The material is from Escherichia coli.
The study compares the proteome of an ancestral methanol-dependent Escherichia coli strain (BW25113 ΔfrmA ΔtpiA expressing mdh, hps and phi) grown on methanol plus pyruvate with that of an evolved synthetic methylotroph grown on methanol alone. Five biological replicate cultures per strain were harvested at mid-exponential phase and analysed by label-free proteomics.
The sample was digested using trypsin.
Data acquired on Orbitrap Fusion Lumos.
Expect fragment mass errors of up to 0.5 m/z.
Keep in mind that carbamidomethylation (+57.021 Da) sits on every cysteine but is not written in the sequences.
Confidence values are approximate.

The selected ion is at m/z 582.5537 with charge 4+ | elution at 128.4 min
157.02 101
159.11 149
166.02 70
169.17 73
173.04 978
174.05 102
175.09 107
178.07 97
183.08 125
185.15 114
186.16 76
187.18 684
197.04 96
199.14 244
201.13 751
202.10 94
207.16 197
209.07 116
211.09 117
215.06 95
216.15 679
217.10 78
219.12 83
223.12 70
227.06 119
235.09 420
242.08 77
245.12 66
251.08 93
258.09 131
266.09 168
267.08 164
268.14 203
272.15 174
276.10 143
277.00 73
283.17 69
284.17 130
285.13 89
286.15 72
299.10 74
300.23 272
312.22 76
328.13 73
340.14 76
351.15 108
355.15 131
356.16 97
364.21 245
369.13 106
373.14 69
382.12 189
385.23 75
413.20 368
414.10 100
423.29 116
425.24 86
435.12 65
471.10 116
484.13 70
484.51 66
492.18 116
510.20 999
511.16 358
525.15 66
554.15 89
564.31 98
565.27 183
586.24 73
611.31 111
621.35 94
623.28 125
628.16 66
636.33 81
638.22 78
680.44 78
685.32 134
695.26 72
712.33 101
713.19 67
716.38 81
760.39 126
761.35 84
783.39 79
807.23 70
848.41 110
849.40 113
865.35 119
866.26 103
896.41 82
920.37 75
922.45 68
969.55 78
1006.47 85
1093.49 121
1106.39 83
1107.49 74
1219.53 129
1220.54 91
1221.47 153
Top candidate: AEATILADIAHQFWHIPHEK, probability 99%
PTMs: none; Formula: C108H159N29O29; Monoisotopic mass: 2326.1859 Da; Precursor mass error: -0.1 ppm; Backbone bonds with an ion: 11 of 19; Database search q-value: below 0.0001; From protein: Protein YdcF (ydcF, P34209); Protein's organism: Escherichia coli; Stretches of unproven order: A1-E2, I5-A10, F13-W14, E19-K20
Fragment ions: 510.20 = y4, 173.04 = a2, 201.13 = b2, 187.18 = b4++, 413.20 = y3, 511.16 = y4 isotope, 207.16 = y3++, 272.15 = b3, 1221.47 = y9, 159.11 = imm(W), 276.10 = y2, 258.09 = y2-H2O, 355.15 = b4-H2O, 760.39 = y6, 183.08 = b2-H2O, 623.28 = y5, 1093.49 = y8, 492.18 = y4-H2O, 611.31 = y9++, 414.10 = y3 isotope, 969.55 = b10, 312.22 = y5++, 373.14 = b4